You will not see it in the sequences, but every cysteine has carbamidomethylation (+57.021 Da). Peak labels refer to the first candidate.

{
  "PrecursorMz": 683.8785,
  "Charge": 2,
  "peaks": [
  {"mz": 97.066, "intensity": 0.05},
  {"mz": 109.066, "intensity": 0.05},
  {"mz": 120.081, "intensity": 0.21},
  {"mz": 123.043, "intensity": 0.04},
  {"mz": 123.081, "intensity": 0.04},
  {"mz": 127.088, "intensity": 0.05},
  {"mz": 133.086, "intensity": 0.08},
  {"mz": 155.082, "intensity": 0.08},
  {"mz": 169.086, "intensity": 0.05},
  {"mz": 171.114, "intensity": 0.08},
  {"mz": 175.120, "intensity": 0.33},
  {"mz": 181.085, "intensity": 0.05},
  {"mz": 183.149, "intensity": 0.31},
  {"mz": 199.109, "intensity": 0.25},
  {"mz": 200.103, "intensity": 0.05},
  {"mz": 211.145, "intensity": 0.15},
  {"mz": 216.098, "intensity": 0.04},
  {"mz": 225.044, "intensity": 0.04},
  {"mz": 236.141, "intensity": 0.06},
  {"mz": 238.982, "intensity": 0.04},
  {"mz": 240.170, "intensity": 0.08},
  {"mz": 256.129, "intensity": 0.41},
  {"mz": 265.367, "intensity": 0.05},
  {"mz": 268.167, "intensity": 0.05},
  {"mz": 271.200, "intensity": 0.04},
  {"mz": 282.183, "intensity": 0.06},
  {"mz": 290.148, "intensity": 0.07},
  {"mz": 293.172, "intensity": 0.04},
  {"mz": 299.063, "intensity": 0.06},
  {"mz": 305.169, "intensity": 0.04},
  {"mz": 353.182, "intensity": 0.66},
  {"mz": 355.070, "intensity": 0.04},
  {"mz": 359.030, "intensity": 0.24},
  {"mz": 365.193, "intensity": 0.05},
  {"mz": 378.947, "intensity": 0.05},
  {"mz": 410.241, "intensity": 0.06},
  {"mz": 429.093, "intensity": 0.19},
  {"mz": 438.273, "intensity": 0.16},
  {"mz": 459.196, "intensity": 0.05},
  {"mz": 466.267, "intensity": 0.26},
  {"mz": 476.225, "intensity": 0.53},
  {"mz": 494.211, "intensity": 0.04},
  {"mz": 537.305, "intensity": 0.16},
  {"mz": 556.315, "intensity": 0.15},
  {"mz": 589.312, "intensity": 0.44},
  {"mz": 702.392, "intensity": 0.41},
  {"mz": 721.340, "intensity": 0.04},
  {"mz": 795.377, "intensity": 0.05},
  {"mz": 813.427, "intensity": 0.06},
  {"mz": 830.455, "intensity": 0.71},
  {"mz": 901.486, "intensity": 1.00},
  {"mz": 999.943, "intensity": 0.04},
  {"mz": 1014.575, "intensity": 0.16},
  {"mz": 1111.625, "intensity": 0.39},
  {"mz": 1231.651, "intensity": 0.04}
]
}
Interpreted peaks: GP-28 internal at 127.088; GP internal at 155.082; a2 at 171.114; y1 at 175.120; PL-28 internal at 183.149; b2 at 199.109; AQ internal at 200.103; PL internal at 211.145; b3 at 256.129; LGP internal at 268.167; PLA internal at 282.183; y2 at 290.148; b4 at 353.182; PLAQ internal at 410.241; a5 at 438.273; y3-17 at 459.196; b5 at 466.267; y3 at 476.225; b6 at 537.305; y9^2 at 556.315; y4 at 589.312; y5 at 702.392; y6-17 at 813.427; y6 at 830.455; y7 at 901.486; y8 at 1014.575; y9 at 1111.625
Rank 1: [Formyl]-GLGPLAQLIWDR [probable, 90%]
Mods: formylation on the N-terminus | Precursor mass error: +1.4 ppm | Share of listed intensity explained: 79% | Backbone bonds with an ion: 10 of 11 | Source protein: Citrate synthase (SMACR_05990, A0A8S8ZT26) | Protein positions: 435-446 | Precursor neutral mass: 1365.742 Da | Order not fixed by the main ion series: G1-L2

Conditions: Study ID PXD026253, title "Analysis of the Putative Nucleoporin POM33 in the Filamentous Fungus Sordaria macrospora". Source species: Sordaria macrospora. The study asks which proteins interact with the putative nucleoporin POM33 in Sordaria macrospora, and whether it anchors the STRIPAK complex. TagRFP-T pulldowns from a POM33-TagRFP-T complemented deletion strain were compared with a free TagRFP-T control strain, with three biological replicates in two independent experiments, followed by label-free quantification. The digest was prepared with trypsin. Instrument | Q Exactive HF. Fragment peaks have been charge-reduced to 1+ wherever their charge could be determined.